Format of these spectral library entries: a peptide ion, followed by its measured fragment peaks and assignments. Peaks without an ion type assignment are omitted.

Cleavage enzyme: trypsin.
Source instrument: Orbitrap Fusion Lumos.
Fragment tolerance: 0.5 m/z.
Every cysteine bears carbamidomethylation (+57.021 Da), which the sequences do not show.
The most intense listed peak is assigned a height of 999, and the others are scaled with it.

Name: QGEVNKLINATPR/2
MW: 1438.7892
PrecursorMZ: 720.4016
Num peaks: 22
272.15 48 y2
298.18 34 b3-NH3
315.20 79 b3
373.24 61 y3
414.27 35 b4
444.32 32 y4
510.20 42 b5-H2O
558.38 113 y5
639.33 42 b6-NH3
671.46 202 y6
711.67 999 p-H2O++
752.44 60 b7-NH3
769.58 52 b7
784.51 234 y7
864.46 56 b8-H2O
912.65 162 y8
1009.62 33 y9-NH3
1026.65 211 y9
1049.63 34 b10-H2O
1067.65 75 b10
1125.73 107 y10
1150.60 42 b11-H2O
Conf.: near certain, 99%

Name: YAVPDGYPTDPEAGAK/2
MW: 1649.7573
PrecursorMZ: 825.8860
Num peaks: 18
207.19 59 a2
235.13 237 b2
334.31 41 b3
346.18 51 y4
475.31 29 y5
554.34 30 y6-H2O
572.33 543 y6
603.42 38 b6
659.54 276 y13++
687.34 40 y7
766.54 37 b7
788.46 53 y8
885.49 999 y9
1048.55 80 y10
1105.60 173 y11
1220.67 123 y12
1299.64 57 y13-H2O
1317.69 510 y13
Conf.: near certain, 99%

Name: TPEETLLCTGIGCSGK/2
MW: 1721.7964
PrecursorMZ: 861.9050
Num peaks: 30
171.16 46 a2
199.15 53 b2
291.25 49 y3
328.26 100 b3
439.28 63 b4-H2O
451.33 79 y4
457.21 154 b4
508.34 270 y5
540.34 90 b5-H2O
558.45 104 b5
621.43 88 y6
653.44 160 b6-H2O
661.32 46 y7-NH3
671.46 102 b6
678.49 182 y7
756.53 46 a7
766.44 78 b7-H2O
779.42 256 y8
784.67 104 b7
802.53 83 y15-H2O++
811.46 99 y15++
852.59 999 p-H2O++
921.48 63 y9-H2O
939.47 551 y9
944.58 54 b8
1052.57 545 y10
1165.64 246 y11
1266.78 333 y12
1395.78 143 y13
1524.81 164 y14
Conf.: near certain, 99%